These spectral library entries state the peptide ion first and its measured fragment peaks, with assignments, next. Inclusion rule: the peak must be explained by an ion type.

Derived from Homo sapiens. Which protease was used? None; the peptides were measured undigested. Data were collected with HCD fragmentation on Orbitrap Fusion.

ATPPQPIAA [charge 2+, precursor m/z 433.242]
• 74.06 134 (imm. T)
• 84.04 140 (imm. Q-NH3)
• 86.10 379 (imm. L/I)
• 90.05 397 (y1)
• 101.07 238 (imm. Q)
• 145.10 547 (a2)
• 161.09 950 (y2)
• 167.12 44 (internal PP-CO)
• 173.09 710 (b2)
• 183.15 437 (internal PI-CO)
• 195.11 85 (internal PP)
• 198.12 51 (internal PQ-CO)
• 211.14 189 (internal PI)
• 226.12 282 (internal PQ)
• 252.13 65 (b3-H2O)
• 282.18 112 (internal PIA)
• 323.17 1000 (internal PPQ)
• 339.20 185 (a4)
• 367.20 37 (b4)
• 371.23 451 (y4)
• 420.22 290 (internal PPQP)
• 436.26 39 (internal PQPI)
• 477.25 128 (b5-H2O)
• 495.26 362 (b5)
• 533.31 710 (internal PPQPI)
• 592.31 89 (b6)
• 596.34 44 (y6)
• 604.35 613 (internal PPQPIA)
• 687.38 112 (b7-H2O)
• 693.39 728 (y7)
• 705.39 550 (b7)
• 776.43 131 (b8)
How sure: 99%

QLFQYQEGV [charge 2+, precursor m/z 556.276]
• 84.04 147 (imm. E-H2O)
• 86.10 1000 (imm. L/I)
• 101.07 95 (a1)
• 102.06 65 (imm. E)
• 118.09 184 (y1)
• 120.08 203 (imm. F)
• 136.08 156 (imm. Y)
• 157.10 40 (y2-H2O)
• 175.11 254 (y2)
• 214.16 45 (a2)
• 242.15 46 (b2)
• 286.14 73 (y3-H2O)
• 304.15 92 (y3)
• 372.20 39 (b3-NH3)
• 389.22 88 (b3)
• 432.21 48 (y4)
• 499.27 61 (b4-H2O)
• 517.28 106 (b4)
• 595.28 48 (y5)
• 662.33 40 (b5-H2O)
• 663.32 41 (b5-NH3)
• 680.35 89 (b5)
• 790.39 34 (b6-H2O)
• 808.41 143 (b6)
• 920.43 33 (b7-NH3)
• 937.45 156 (b7)
• 994.47 90 (b8)
How sure: 99%

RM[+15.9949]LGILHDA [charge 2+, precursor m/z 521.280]
• 86.10 224 (imm. L/I)
• 110.07 1000 (imm. H)
• 205.08 25 (y2)
• 223.16 23 (internal LH-CO)
• 251.15 39 (internal LH)
• 253.09 133 (internal HD)
• 342.14 158 (y3)
• 366.18 25 (internal LHD)
• 410.25 71 (b4-CH4SO)
• 419.24 102 (b7++)
• 455.22 21 (y4)
• 474.25 42 (b4)
• 476.76 134 (b8++)
• 489.28 206 (precursor-CH4SO++)
• 512.28 36 (precursor-H2O++)
• 523.34 136 (b5-CH4SO)
• 559.34 67 (a5)
• 587.33 143 (b5)
• 636.42 313 (b6-CH4SO)
• 672.42 118 (a6)
• 700.42 411 (b6)
How sure: 99%

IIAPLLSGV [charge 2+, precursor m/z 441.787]
• 86.10 1000 (imm. L/I)
• 117.07 57 (internal SG-CO)
• 118.09 543 (y1)
• 141.10 61 (internal AP-CO)
• 145.06 170 (internal SG)
• 157.10 46 (y2-H2O)
• 169.10 158 (internal AP)
• 175.11 691 (y2)
• 183.11 27 (internal LS-H2O)
• 183.15 309 (internal PL-CO)
• 185.13 30 (internal IA)
• 199.18 365 (a2)
• 201.12 47 (internal LS)
• 211.14 329 (internal PL)
• 227.18 273 (b2)
• 244.13 34 (y3-H2O)
• 262.14 402 (y3)
• 282.18 148 (internal IAP)
• 296.20 25 (internal LLS-H2O)
• 298.21 115 (b3)
• 314.21 23 (internal LLS)
• 324.23 227 (internal PLL)
• 357.21 30 (y4-H2O)
• 367.27 70 (a4)
• 375.22 61 (y4)
• 395.27 196 (b4)
• 411.26 62 (internal PLLS)
• 432.78 61 (precursor-H2O++)
• 468.28 27 (internal PLLSG)
• 480.35 87 (a5)
• 508.35 272 (b5)
• 585.36 99 (y6)
• 593.44 41 (a6)
• 621.43 313 (b6)
• 638.39 66 (y7-H2O)
• 656.40 125 (y7)
• 680.47 26 (a7)
• 690.45 79 (b7-H2O)
• 708.46 156 (b7)
• 747.48 53 (b8-H2O)
• 765.49 191 (b8)
How sure: 99%

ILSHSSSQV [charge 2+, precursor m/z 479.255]
• 84.04 344 (imm. Q-NH3)
• 86.10 1000 (imm. L/I)
• 101.07 183 (imm. Q)
• 110.07 319 (imm. H)
• 118.09 468 (y1)
• 197.10 51 (internal SH-CO)
• 199.18 294 (a2)
• 207.09 36 (internal SH-H2O)
• 216.10 43 (internal SQ)
• 225.10 313 (internal SH)
• 227.17 171 (b2)
• 228.13 86 (y2-H2O)
• 229.12 137 (y2-NH3)
• 246.14 45 (y2)
• 294.12 55 (internal SHS-H2O)
• 312.13 117 (internal SHS)
• 320.17 42 (internal LSH-H2O)
• 338.18 61 (internal LSH)
• 411.71 143 (b8-H2O++)
• 420.71 315 (b8++)
• 425.21 47 (internal LSHS)
• 451.27 65 (b4)
• 470.25 60 (precursor-H2O++)
• 470.74 430 (precursor-NH3++)
• 538.30 75 (b5)
• 607.32 38 (b6-H2O)
• 625.33 58 (b6)
• 694.35 124 (b7-H2O)
• 712.36 137 (b7)
• 714.30 122 (y7-NH3)
• 731.33 263 (y7)
• 822.41 69 (b8-H2O)
• 826.40 38 (y8-H2O)
• 827.39 122 (y8-NH3)
• 840.42 341 (b8)
• 844.41 95 (y8)
How sure: 99%